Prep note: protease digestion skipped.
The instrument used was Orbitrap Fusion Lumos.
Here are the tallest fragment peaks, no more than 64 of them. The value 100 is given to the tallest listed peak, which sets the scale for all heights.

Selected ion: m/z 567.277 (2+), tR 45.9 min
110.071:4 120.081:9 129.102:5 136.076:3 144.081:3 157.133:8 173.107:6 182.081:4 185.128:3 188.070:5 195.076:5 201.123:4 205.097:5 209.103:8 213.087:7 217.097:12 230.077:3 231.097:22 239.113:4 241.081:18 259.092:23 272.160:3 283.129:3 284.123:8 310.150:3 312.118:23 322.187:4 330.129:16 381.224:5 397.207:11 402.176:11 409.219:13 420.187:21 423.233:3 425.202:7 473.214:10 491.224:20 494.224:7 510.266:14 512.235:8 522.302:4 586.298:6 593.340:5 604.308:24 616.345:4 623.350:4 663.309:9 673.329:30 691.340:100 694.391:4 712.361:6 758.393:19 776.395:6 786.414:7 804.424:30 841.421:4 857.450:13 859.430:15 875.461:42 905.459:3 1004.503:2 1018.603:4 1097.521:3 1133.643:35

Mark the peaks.
182.08 -> y1 +Y, 283.13 -> y2 +T, 420.19 -> y3 +H, 491.22 -> y4 +A, 604.31 -> y5 +L, 691.34 -> y6 +S, 804.42 -> y7 +L, 875.46 -> y8 +A, 1004.50 -> y9 +E, 259.09 -> b2 +EE, 330.13 -> b3 +A, 402.18 -> y3-H2O, 473.21 -> y4-H2O, 586.30 -> y5-H2O, 673.33 -> y6-H2O, 786.41 -> y7-H2O, 857.45 -> y8-H2O, 241.08 -> b2-H2O, 312.12 -> b3-H2O, 425.20 -> b4-H2O, 512.24 -> b5-H2O, 231.10 -> a2, 157.13 -> AL-CO internal, 185.13 -> AL internal, 201.12 -> LS internal, 209.10 -> AH internal, 239.11 -> HT internal, 272.16 -> ALS internal, 310.15 -> AHT internal, 322.19 -> LAH internal, 409.22 -> SLAH internal, 423.23 -> LAHT internal, 110.07 -> immonium H, 136.08 -> immonium Y

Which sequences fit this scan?
EEALSLAHTY - 0.99

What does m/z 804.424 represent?
The signal at m/z 804.424 is annotated y7: the last 7 residues (LSLAHTY), charge 1+.

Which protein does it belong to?
NBAS subunit of NRZ tethering complex (NBAS, A2RRP1), residues 540 to 549.

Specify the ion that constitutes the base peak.
That's y6 at m/z 691.340, in other words the last 6 residues (SLAHTY), charge 1+.

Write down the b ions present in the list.
b2 and b3.